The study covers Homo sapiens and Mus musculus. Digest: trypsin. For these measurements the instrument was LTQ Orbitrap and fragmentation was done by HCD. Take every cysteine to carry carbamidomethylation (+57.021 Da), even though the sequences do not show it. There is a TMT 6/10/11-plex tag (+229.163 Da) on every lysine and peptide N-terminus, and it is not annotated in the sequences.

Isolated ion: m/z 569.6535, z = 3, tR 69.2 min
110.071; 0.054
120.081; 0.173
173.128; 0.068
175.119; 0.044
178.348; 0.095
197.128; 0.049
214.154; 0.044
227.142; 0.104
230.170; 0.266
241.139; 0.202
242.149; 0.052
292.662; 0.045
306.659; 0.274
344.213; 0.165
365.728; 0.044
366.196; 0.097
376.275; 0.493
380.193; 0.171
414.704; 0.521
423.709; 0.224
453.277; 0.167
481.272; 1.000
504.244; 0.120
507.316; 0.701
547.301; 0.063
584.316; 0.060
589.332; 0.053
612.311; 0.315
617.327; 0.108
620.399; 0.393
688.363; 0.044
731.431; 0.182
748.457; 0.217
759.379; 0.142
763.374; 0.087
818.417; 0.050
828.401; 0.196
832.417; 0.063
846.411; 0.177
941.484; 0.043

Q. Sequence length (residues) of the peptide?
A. 10 residues in total.

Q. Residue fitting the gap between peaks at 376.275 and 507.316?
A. The spacing comes out at 131.041. That corresponds to methionine (M), residue mass 131.040.

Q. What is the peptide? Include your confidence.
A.
  NHMFSIQIMK | 0.99

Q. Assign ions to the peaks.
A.
- immonium H, 110.071
- immonium F, 120.081
- internal IQ-CO, 214.154
- whole tag, 230.170
- b2 2+, 241.139
- internal IQ, 242.149
- b3 2+, 306.659
- b1, 344.213
- y1, 376.275
- b4 2+, 380.193
- b5-H2O 2+, 414.704
- b5 2+, 423.709
- a2, 453.277
- b2, 481.272
- y2, 507.316
- a3, 584.316
- b3, 612.311
- y3, 620.399
- y4-NH3, 731.431
- y4, 748.457
- b4, 759.379
- a5, 818.417
- b5-H2O, 828.401
- b5, 846.411
- b6-H2O, 941.484

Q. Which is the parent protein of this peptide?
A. Ral GTPase-activating protein subunit alpha-1 (RALGAPA1, Q6GYQ0, Homo sapiens), residues 1938 to 1947 (shared; other genes: 1).